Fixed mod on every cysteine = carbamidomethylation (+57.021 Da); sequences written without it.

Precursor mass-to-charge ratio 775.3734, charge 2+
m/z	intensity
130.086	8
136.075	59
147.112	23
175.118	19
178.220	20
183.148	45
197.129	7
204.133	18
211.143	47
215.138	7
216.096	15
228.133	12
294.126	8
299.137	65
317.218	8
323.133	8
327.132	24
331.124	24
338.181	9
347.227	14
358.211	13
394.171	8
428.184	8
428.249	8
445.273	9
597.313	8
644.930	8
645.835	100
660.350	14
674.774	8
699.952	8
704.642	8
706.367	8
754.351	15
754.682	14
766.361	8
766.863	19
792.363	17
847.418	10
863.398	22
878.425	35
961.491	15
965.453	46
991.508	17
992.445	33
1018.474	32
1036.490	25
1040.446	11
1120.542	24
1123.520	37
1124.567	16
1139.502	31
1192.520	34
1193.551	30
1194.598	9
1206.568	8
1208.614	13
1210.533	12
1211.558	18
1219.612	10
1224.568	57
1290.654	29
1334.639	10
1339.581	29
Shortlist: {"SQDVELW[Dioxidation]EGEVVK": "90%"}
Precursor error: +1.0 ppm | Cleavages seen: 7 of 12 | Source protein: LIM domain and actin-binding protein 1 (LIMA1, Q9UHB6) | Protein positions: 726-738 | Protein's organism: Homo sapiens | Measured neutral mass: 1548.732 Da | Residues the ladder does not order: S1-Q2, E8-V12
Annotation: 130.086 = y1-NH3, 147.112 = y1, 216.096 = b2, 331.124 = b3, 660.350 = y6, 766.361 = precursor-H2O(2+), 766.863 = precursor-NH3(2+), 878.425 = y7, 991.508 = y8, 1120.542 = y9, 1219.612 = y10, 1334.639 = y11

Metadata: Origin (species): Homo sapiens. The protease used was trypsin. Fragment spectra were generated by HCD and measured on Orbitrap Fusion Lumos.